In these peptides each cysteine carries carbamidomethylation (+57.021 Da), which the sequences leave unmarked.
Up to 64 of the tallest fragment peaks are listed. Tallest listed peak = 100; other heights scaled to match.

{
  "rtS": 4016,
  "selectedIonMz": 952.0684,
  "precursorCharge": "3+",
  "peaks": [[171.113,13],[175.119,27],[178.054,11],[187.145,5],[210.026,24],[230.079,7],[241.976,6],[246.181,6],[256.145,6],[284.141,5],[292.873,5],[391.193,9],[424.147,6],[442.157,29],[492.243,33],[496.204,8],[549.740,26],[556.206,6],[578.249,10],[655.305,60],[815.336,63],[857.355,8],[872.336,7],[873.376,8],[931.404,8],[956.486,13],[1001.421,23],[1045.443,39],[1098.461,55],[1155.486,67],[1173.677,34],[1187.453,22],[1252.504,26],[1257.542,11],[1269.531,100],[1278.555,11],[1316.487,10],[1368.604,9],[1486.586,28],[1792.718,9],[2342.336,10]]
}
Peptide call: GLESNNCRNPDNDVNGPWCYTTDR
Probability: 0.99
Modifications: only the fixed ones
Chemical formula: C115H172N38O44S2
Theoretical neutral mass: 2853.1831 Da
Precursor mass error: +0.1 ppm
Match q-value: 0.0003
Source protein: Plasminogen (plg, A0A1S3S8H0)
Residues: 521-544
Measured neutral mass: 2853.183 Da
Marked peaks: y10 = 1269.531, y9 = 1155.486, y6 = 815.336, y5 = 655.305, y8 = 1098.461, b9 = 1045.443, y4 = 492.243, internal-PDND = 442.157, b13 = 1486.586, y1 = 175.119, y8^2 = 549.740, y10-NH3 = 1252.504, y7 = 1001.421, b2 = 171.113, b11 = 1257.542, y9^2 = 578.249, y11 = 1368.604, y3 = 391.193, y15-NH3 = 1792.718, b8 = 931.404, internal-DN = 230.079, internal-PW-CO = 256.145, internal-PW = 284.141

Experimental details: Sample source (organism): Salmo salar. Sample details: material: blood plasma. The proteins underwent trypsin digestion. Instrument for these spectra: Q Exactive.